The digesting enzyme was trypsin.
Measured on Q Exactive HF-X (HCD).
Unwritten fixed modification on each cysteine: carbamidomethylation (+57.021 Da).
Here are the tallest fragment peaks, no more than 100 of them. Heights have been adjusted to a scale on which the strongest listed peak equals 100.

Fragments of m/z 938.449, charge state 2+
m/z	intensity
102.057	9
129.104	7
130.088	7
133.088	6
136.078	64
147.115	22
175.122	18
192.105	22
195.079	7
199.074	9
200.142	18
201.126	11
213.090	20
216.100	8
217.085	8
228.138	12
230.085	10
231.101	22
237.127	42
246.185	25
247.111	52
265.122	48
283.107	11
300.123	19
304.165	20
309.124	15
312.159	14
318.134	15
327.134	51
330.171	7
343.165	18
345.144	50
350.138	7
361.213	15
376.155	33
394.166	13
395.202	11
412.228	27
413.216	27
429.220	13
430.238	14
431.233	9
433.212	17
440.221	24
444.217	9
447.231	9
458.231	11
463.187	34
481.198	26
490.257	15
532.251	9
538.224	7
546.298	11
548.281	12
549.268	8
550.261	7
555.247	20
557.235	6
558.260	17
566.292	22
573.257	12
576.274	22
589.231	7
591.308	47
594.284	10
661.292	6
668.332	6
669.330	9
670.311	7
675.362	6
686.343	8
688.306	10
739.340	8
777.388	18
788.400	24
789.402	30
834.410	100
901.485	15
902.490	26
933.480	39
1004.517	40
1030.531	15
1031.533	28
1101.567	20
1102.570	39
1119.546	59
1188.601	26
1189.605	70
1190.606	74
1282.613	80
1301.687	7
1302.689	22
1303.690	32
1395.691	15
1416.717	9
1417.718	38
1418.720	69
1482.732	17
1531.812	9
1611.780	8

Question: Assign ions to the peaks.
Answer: 147.115 -> y1 +K, 246.185 -> y2 +V, 361.213 -> y3 +D, 490.257 -> y4 +E, 591.308 -> y5 +T, 777.388 -> y6 +W, 834.410 -> y7 +G, 933.480 -> y8 +V, 1004.517 -> y9 +A, 1119.546 -> y10 +D, 1282.613 -> y11 +Y, 1395.691 -> y12 +L, 1482.732 -> y13 +S, 1611.780 -> y14 +E, 265.122 -> b2 +YT, 394.166 -> b3 +E, 481.198 -> b4 +S, 594.284 -> b5 +L, 129.104 -> y1-H2O, 130.088 -> y1-NH3, 247.111 -> b2-H2O, 376.155 -> b3-H2O, 463.187 -> b4-H2O, 576.274 -> b5-H2O, 739.340 -> b6-H2O, 237.127 -> a2, 566.292 -> a5, 228.138 -> internal-AVG, 300.123 -> internal-TES-H2O, 312.159 -> internal-ESL-H2O, 318.134 -> internal-TES, 330.171 -> internal-ESL, 343.165 -> internal-DAVG, 350.138 -> internal-YDA, 102.057 -> imm E, 136.078 -> imm Y

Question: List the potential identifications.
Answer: YTESLYDAVGWTEDVK
Estimated confidence: high

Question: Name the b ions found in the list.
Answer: b2, b3, b4 and b5.

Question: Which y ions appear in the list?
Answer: y1, y2, y3, y4, y5, y6, y7, y8, y9, y10, y11, y12, y13 and y14.

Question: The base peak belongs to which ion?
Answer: Ion: y7. m/z: 834.410. Corresponds to the last 7 residues (GWTEDVK), charge 1+.

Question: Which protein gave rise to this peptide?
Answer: Ribonucleoside-diphosphate reductase subunit beta (CNY62_10780, A0A291KHW6, Brochothrix thermosphacta), residues 265 to 280 (other genes whose proteins hold it: 1).